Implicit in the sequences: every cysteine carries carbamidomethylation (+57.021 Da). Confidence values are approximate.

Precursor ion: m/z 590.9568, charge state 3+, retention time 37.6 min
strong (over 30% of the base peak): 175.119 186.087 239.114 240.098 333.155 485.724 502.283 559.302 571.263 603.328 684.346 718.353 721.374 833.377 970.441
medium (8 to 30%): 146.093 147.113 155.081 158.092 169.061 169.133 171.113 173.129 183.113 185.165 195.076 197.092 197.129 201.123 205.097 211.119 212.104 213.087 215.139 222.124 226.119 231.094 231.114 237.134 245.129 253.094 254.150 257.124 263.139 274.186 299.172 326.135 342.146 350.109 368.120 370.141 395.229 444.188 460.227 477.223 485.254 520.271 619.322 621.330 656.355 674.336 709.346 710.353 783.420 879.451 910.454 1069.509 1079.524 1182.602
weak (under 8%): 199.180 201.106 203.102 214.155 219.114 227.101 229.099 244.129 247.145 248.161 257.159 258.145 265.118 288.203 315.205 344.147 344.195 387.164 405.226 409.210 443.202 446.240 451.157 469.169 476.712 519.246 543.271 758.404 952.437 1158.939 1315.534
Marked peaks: 175.119 [y1 +R], 274.186 [y2 +V], 405.226 [y3 +M], 502.283 [y4 +P], 603.328 [y5 +T], 718.353 [y6 +D], 833.377 [y7 +D], 970.441 [y8 +H], 485.724 [y8²⁺], 1069.509 [y9 +V], 1182.602 [y10 +L], 684.346 [y12²⁺ +GQ], 257.124 [b2 +QQ], 158.092 [y1-NH3], 257.159 [y2-NH3], 485.254 [y4-NH3], 952.437 [y8-H2O], 476.712 [y8-H2O²⁺], 239.114 [b2-H2O], 240.098 [b2-NH3], 387.164 [b3-NH3], 443.202 [b4-H2O], 444.188 [b4-NH3], 571.263 [b5-H2O], 783.420 [b7-H2O], 186.087 [int(GQ)], 201.106 [int(PM-CO)], 205.097 [int(FG)], 229.099 [int(PM)], 231.114 [int(MV)], 237.134 [int(VH)], 253.094 [int(HD)], 299.172 [int(GQL)], 333.155 [int(QFG)], 368.120 [int(HDD)], 446.240 [int(FGQL)], 469.169 [int(HDDT)]
Likeliest peptide: QQFGQLVHDDTPMVR
Confidence in the match: 0.99
Other candidates: nothing close
PTMs: none
Molecular formula: C76H119N23O24S
Calculated monoisotopic mass: 1769.8519 Da
Share of listed intensity explained: 59%
Bonds covered: 12 of 14
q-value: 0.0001
From protein: Protein phosphatase PP2A regulatory subunit A (MMYC01_209882, A0A175VQ45)
Organism: Madurella mycetomatis
Neutral mass: 1769.849 Da
Order taken from the database: G4-Q5

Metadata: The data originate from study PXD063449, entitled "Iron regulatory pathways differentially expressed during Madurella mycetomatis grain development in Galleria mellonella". Sample origin: Madurella mycetomatis. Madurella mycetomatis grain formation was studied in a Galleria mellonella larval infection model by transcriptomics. Experimental condition: strain: MM55; material: mycelia; treatment: iron limitation; time: 7 days; medium: iron-deplete yeast nitrogen base with glucose and glutamine, pH 6.5; extract: SDS lysate, FASP tryptic digest. Cleavage enzyme: trypsin. Fragment spectra were generated by HCD and measured on Q Exactive.